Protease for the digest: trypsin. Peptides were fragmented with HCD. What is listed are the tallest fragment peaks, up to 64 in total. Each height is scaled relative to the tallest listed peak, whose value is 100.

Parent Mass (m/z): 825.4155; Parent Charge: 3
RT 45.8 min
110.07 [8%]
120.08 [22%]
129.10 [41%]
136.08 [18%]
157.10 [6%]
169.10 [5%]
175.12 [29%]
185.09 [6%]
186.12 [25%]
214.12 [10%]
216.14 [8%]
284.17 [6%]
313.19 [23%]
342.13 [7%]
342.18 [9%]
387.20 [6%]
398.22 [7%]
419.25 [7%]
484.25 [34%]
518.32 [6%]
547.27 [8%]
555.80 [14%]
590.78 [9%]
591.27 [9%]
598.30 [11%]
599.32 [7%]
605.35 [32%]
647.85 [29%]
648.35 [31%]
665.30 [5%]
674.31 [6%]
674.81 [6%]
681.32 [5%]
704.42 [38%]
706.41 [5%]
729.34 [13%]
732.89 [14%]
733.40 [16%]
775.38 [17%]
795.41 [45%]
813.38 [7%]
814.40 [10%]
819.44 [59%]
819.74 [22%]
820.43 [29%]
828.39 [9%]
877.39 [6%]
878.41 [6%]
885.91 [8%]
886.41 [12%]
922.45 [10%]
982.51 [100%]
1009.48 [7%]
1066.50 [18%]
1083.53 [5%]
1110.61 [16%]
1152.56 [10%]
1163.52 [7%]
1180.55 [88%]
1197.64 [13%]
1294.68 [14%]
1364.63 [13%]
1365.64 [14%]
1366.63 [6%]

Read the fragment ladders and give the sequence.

For the precursor at m/z 825.4155 in charge state 3+, the neutral mass is 2473.225 Da.

With water plus a proton (19.018) as the starting point, the y ladder from the C-terminus reads:
y1 175.12: +156.10 = R
y3 419.25: +244.13 = possibly F + P, or L/I + M
y4 518.32: +99.07 = V
y5 605.35: +87.03 = S
y6 704.42: +99.07 = V
y7 819.44: +115.02 = D
y8 982.51: +163.07 = Y
y9 1110.61: +128.10 = K
y10 1197.64: +87.03 = S
y11 1294.68: +97.04 = P
From the last y ion to the whole peptide (MH+): 1179.55 = residues not identified by this step

b series, read from the N-terminus, beginning at a proton (1.007):
b 547.27: +546.26 = residues not identified by this step
b 775.38: +228.11 = possibly D + L/I, or E + V, or M + P
b 922.45: +147.07 = F
b 1009.48: +87.03 = S
b 1066.50: +57.02 = G
b 1180.55: +114.05 = N
b 1364.63: +184.08 = possibly P + S

What the steps support is [gap 546.26][gap 228.11]FSGNPSKYDVSV[gap 244.13]R; they leave the rest open.

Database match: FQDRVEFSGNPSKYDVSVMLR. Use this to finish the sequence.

546.26: FQDR, 546.255 by calculation
228.11: VE, 228.111 by calculation
244.13: ML, 244.125 by calculation
Total: 2473.206 Da calculated, 2473.225 Da from the precursor.

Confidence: almost certain
Fragment annotation:
Imm-F 120.08
Imm-Y 136.08
internal PS-CO 157.10
y(1) 175.12
internal PS 185.09
internal SK 216.14
internal PSK 313.19
y(3) 419.25
y(4) 518.32
b(4) 547.27
y(9)^2+ 555.80
b(10)^2+ 590.78
y(10)^2+ 599.32
y(5) 605.35
y(11)^2+ 647.85
y(11)^2+ isotope 648.35
b(12)-NH3^2+ 674.31
b(12)-NH3^2+ isotope 674.81
y(6) 704.42
b(6) 775.38
y(7) 819.44
prec-NH3^3+ 819.74
b(14)^2+ 828.39
b(15)-NH3^2+ 877.39
b(15)^2+ 885.91
b(15)^2+ isotope 886.41
b(7) 922.45
y(8) 982.51
b(8) 1009.48
b(9) 1066.50
y(9) 1110.61
a(10) 1152.56
b(10)-NH3 1163.52
b(10) 1180.55
y(10) 1197.64
y(11) 1294.68
b(12) 1364.63
b(12) isotope 1365.64